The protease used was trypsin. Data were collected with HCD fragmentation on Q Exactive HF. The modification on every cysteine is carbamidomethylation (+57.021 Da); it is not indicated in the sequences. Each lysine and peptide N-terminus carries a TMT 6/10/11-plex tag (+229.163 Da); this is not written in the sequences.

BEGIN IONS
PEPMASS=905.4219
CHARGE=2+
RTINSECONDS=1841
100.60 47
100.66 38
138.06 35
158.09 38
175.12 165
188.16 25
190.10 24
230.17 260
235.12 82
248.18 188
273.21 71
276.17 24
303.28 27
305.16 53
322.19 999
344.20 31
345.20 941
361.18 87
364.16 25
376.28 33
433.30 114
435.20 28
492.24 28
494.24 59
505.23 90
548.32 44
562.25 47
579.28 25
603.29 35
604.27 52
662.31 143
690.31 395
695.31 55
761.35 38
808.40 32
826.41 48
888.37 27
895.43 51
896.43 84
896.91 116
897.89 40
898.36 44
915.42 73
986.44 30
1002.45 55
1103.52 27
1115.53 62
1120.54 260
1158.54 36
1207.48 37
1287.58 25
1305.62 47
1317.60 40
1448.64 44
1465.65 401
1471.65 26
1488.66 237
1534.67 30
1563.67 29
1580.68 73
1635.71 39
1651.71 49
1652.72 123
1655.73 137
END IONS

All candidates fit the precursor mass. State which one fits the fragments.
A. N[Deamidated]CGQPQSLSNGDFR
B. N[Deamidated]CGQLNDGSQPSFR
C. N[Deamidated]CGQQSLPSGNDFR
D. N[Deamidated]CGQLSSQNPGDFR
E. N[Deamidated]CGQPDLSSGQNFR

A, i.e. N[Deamidated]CGQPQSLSNGDFR.

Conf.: 99%
Interpreted peaks:
158.09 y1-NH3
175.12 y1
230.17 cleaved tag
305.16 y2-NH3
322.19 y2
345.20 b1
494.24 y4
505.23 b2
562.25 b3
662.31 a4
690.31 b4
695.31 y6
808.40 y7
895.43 y8
896.91 parent-NH3 2+
915.42 b6
1002.45 b7
1103.52 y10-NH3
1115.53 b8
1120.54 y10
1305.62 y12
1465.65 y13
1488.66 b12